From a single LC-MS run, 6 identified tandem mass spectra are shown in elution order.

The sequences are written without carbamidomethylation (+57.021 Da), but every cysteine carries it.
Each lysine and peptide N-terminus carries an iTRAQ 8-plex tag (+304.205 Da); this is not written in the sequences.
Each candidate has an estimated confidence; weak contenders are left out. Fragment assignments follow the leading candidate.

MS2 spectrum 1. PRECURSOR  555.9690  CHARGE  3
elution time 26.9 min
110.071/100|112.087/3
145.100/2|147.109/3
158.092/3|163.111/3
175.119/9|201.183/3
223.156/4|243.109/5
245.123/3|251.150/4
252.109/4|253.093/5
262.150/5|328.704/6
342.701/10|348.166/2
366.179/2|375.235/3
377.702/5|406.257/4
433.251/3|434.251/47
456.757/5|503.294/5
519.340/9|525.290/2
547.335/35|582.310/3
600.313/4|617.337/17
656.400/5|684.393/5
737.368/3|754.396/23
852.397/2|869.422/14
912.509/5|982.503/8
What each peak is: imm H 110.071, imm R-NH3 112.087, y1-NH3 158.092, y1 175.119, internal LH-CO 223.156, internal NQ 243.109, y2-NH3 245.123, internal LH 251.150, internal HN 252.109, internal DH 253.093, y2 262.150, b3(2+) 342.701, internal HLD 366.179, y3 375.235, y6(2+) 377.702, a1 406.257, b1 434.251, b5(2+) 456.757, y4 503.294, a2 519.340, b6(2+) 525.290, b2 547.335, b7(2+) 582.310, y5-NH3 600.313, y5 617.337, a3 656.400, b3 684.393, y6-NH3 737.368, y6 754.396, y7-NH3 852.397, y7 869.422, b5 912.509, y8 982.503
Likeliest peptide: ELHLDHNQISR
Confidence: almost certain, 99%
Not ruled out: -
Modified residues: only the fixed ones | Formula: C64[13C]7H116N23[15N]O22 | Measured neutral mass: 1664.885 Da | Order taken from the database: none

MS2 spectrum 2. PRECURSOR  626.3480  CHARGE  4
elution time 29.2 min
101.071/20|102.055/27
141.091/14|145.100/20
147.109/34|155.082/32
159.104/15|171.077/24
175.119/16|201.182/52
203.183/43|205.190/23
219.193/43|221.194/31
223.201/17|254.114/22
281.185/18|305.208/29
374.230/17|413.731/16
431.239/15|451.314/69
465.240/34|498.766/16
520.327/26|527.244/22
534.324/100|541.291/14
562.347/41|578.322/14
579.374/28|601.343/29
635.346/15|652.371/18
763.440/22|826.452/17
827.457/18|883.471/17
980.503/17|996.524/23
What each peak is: imm Q 101.071, imm E 102.055, tag ion 305.208, y1 451.314, b1 465.240, internal PGGSLD 527.244, b4(2+) 534.324, y2-NH3 562.347, b2 578.322, y2 579.374, b3 635.346
Likeliest peptide: CIGKPGGSLDNSEQK
Confidence: highly likely, 90%
Not ruled out: -
Modified residues: only the fixed ones | Formula: C85[13C]21H180N29[15N]3O34S | Source protein: Mitochondrial import inner membrane translocase subunit (TIMM13, A0A452DPD8) | Measured neutral mass: 2501.363 Da | Order taken from the database: P5-E13

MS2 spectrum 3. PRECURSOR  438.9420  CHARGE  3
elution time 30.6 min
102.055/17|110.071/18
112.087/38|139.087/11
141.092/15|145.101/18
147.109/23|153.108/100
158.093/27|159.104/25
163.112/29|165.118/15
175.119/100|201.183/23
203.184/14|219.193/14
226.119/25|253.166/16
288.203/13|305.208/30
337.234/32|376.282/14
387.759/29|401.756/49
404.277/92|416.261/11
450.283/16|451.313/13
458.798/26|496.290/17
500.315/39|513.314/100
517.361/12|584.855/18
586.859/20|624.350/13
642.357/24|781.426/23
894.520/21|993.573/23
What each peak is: imm E 102.055, imm R-NH3 112.087, y1-NH3 158.093, y1 175.119, internal PQ 226.119, y2 288.203, b3(2+) 337.234, a1 376.282, b4(2+) 401.756, b1 404.277, y3 416.261, b5(2+) 450.283, y4-NH3 496.290, y4 513.314, b2 517.361, y5-H2O 624.350, y5 642.357, y6-NH3 781.426, y7-NH3 894.520
Likeliest peptide: VIREPQLR
Confidence: almost certain, 99%
Not ruled out: -
Modified residues: only the fixed ones | Formula: C51[13C]7H103N18[15N]O15 | Measured neutral mass: 1313.804 Da | Order taken from the database: none

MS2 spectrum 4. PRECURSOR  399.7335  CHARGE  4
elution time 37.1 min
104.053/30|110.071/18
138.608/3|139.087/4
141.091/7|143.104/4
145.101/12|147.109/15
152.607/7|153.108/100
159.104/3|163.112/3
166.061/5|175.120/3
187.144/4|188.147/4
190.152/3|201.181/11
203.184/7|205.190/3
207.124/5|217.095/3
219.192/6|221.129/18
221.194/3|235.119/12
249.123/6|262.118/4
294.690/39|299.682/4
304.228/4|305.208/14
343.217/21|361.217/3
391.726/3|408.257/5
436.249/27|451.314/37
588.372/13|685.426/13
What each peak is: imm M 104.053, imm H 110.071, internal PH-CO 207.124, internal TF-CO 221.129, internal PH 235.119, internal TF 249.123, internal FN 262.118, y2(2+) 294.690, tag ion 305.208, y3(2+) 343.217, y4-NH3(2+) 391.726, a1 408.257, b1 436.249, y1 451.314, y2 588.372, y3 685.426
Likeliest peptide: MLTFNPHK
Confidence: highly likely, 95%
Not ruled out: -
Modified residues: only the fixed ones | Formula: C59[13C]14H118N18[15N]2O17S | Measured neutral mass: 1594.905 Da | Order taken from the database: L2-N5

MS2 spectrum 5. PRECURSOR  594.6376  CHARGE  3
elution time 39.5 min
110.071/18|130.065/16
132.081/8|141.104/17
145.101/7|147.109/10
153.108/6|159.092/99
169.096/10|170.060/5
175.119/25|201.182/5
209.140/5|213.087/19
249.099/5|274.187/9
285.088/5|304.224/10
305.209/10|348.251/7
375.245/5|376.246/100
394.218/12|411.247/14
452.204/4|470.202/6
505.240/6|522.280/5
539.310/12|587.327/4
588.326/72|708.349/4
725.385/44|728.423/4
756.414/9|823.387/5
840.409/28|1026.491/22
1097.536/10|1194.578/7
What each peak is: imm H 110.071, internal PA-CO 141.104, imm W 159.092, internal PA 169.096, y1 175.119, internal PD 213.087, y2 274.187, a1 348.251, b1 376.246, y3-NH3 394.218, y3 411.247, internal WQH 452.204, internal DPAW 470.202, y7-NH3(2+) 505.240, y4-NH3 522.280, y4 539.310, b3 588.326, y5-NH3 708.349, y5 725.385, a5 728.423, b5 756.414, y6-NH3 823.387, y6 840.409, y7 1026.491, y8 1097.536, y9 1194.578
Likeliest peptide: APDPAWDWQHVR
Confidence: almost certain, 99%
Not ruled out: -
Modified residues: only the fixed ones | Formula: C75[13C]7H116N23[15N]O21 | Measured neutral mass: 1780.891 Da | Order taken from the database: P2-D3

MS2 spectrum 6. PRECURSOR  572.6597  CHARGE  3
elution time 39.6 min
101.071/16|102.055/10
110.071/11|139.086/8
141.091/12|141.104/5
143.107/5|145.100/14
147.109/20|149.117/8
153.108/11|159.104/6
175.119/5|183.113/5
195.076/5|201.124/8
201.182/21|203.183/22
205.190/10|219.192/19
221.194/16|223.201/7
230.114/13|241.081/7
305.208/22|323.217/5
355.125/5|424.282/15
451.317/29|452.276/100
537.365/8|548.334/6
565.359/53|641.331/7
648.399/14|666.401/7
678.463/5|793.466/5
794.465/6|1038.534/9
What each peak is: imm Q 101.071, imm E 102.055, internal TQ 230.114, tag ion 305.208, a1 424.282, y1 451.317, b1 452.276, a2 537.365, y2-NH3 548.334, b2 565.359, b3-H2O 648.399, b3 666.401, y4 793.466, b4 794.465, b6 1038.534
Likeliest peptide: FITQEDLNK
Confidence: almost certain, 99%
Not ruled out: -
Modified residues: only the fixed ones | Formula: C63[13C]14H126N18[15N]2O23 | Measured neutral mass: 1714.957 Da | Order taken from the database: L7-N8

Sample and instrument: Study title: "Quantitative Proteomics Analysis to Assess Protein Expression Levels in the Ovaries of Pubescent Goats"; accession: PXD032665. Sample origin: Capra hircus. The sample: strain: Anhui white goat; material: ovary; itraq mix: prepubertal and pubertal ovaries. The protease here was trypsin. Acquired on Q Exactive HF.